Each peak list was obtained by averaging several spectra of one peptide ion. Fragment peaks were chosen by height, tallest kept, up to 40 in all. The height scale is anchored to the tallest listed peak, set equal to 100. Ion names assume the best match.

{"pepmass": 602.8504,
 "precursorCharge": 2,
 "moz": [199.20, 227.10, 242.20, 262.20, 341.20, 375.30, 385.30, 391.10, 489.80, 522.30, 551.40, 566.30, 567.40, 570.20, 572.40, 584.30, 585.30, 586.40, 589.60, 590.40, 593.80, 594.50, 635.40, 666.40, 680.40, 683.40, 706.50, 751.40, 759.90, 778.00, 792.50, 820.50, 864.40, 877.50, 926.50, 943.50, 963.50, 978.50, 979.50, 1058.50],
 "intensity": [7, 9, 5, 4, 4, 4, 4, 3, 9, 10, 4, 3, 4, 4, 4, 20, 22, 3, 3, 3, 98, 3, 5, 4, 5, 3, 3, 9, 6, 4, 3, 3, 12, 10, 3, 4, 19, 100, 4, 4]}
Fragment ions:
y2	262.20
y3	375.30
y4	522.30
y5	635.40
y6	706.50
y7	820.50
y8	877.50
y9	978.50
y9^2	489.80
b2	227.10
b4	385.30
b6	570.20
b7	683.40
b9	943.50
b10	1058.50
b7-NH3	666.40
b9-NH3	926.50
a2	199.20
p-H2O^2	593.80
y9 iso1	979.50
Putative IDs:
#1 IITGNALFIDK [very high, 99%]
Elemental formula: C56H93N13O16; Calculated monoisotopic mass: 1203.6863 Da; Explained intensity: 68%; Backbone bonds with an ion: 9 of 10; From protein: Serine protease inhibitor A3M (Serpina3m, Q63556); Residues: 126-136; Order taken from the database: none

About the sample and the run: Origin (species): Rattus norvegicus. Fragmentation | CID. Low-resolution MS/MS; allow 0.5 m/z on fragment masses.